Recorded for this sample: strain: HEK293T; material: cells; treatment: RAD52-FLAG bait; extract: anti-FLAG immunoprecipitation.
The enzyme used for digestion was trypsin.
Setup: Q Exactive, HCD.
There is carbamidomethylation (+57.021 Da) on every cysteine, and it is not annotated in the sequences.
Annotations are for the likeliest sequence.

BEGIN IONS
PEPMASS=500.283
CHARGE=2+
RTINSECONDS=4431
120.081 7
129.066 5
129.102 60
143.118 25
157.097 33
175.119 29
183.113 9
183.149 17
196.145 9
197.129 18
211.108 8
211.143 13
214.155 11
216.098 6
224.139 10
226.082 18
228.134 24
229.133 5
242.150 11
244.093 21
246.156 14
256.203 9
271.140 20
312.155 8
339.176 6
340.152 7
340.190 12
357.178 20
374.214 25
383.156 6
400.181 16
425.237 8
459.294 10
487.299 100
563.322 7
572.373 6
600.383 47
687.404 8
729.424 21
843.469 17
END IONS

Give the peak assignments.
- 175.119: y1+ +R
- 246.156: y2+ +A
- 374.214: y3+ +Q
- 487.299: y4+ +L
- 600.383: y5+ +I
- 729.424: y6+ +E
- 843.469: y7+ +N
- 157.097: b1+ +[Carbamyl]-L
- 271.140: b2+ +N
- 400.181: b3+ +E
- 383.156: b3-NH3+
- 129.102: a1+
- 214.155: int LQ-CO
- 216.098: int NE-CO
- 226.082: int NE-H2O
- 242.150: int LQ
- 244.093: int NE
- 357.178: int NEI

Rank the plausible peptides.
[Carbamyl]-LNEILQAR
Chance of being right: 90%

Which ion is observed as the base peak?
The identity of the m/z 487.299 peak is y4+: the last 4 residues (LQAR), charge 1+.

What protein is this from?
Eukaryotic translation initiation factor 3 subunit C-like protein (EIF3CL, B5ME19), residues 334 to 341 (not unique: other genes encoding it, 1).